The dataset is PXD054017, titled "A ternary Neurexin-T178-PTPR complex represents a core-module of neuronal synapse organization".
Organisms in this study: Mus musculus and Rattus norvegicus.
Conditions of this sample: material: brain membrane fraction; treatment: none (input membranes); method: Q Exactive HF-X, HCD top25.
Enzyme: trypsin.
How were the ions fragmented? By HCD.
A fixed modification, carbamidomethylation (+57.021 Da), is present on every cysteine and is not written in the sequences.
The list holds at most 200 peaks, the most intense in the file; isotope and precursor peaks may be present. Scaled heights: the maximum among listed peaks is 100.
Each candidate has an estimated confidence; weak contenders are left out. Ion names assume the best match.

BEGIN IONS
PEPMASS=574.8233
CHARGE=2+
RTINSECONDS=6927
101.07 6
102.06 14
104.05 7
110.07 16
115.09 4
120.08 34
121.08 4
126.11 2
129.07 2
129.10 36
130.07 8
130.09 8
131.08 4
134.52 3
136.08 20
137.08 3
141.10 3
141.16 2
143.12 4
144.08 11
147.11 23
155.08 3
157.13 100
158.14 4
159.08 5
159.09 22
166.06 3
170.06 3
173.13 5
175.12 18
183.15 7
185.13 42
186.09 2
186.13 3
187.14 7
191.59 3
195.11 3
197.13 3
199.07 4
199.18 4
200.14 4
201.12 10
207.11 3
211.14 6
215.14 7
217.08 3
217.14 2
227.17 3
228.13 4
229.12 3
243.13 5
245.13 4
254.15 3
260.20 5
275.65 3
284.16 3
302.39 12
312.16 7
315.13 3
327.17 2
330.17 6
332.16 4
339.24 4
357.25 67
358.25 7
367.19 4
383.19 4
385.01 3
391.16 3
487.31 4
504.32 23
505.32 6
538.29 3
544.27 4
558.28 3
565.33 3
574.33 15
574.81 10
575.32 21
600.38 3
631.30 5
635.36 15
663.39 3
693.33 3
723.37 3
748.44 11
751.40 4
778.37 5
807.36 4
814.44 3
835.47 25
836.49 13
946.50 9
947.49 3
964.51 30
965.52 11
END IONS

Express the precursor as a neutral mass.
By the relation M = (m/z − 1.00728) × 2, M is 1147.632 Da.

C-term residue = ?
K (lysine).

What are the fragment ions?
147.11 is y1, 260.20 is y2, 357.25 is y3, 504.32 is y4, 635.36 is y5, 748.44 is y6, 835.47 is y7, 964.51 is y8, 185.13 is b2, 129.10 is y1-H2O, 130.09 is y1-NH3, 339.24 is y3-H2O, 946.50 is y8-H2O, 947.49 is y8-NH3, 383.19 is b4-H2O, 157.13 is a2, 173.13 is internal-SL-CO, 183.15 is internal-PL-CO, 199.07 is internal-ES-H2O, 201.12 is internal-SL, 211.14 is internal-PL, 215.14 is internal-LE-CO, 217.08 is internal-ES, 217.14 is internal-LM-CO, 243.13 is internal-LE, 245.13 is internal-LM, 312.16 is internal-LES-H2O, 330.17 is internal-LES, 332.16 is internal-SLM, 102.06 is imm. E, 104.05 is imm. M, 120.08 is imm. F, 121.08 is imm. F isotope, 158.14 is a2 isotope, 186.13 is b2 isotope, 358.25 is y3 isotope, 505.32 is y4 isotope, 836.49 is y7 isotope, 965.52 is y8 isotope

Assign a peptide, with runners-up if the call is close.
ALESLMFPLK (prob. 99%)

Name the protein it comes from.
Myotubularin-related protein 13 (Sbf2, E9PXF8, Mus musculus), residues 240 to 249; the same sequence is also encoded elsewhere (other genes: 1).

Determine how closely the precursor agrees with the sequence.
The calculated value is m/z 574.8228, and the resulting error is +0.8 ppm.

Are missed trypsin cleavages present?
Missed sites: 0.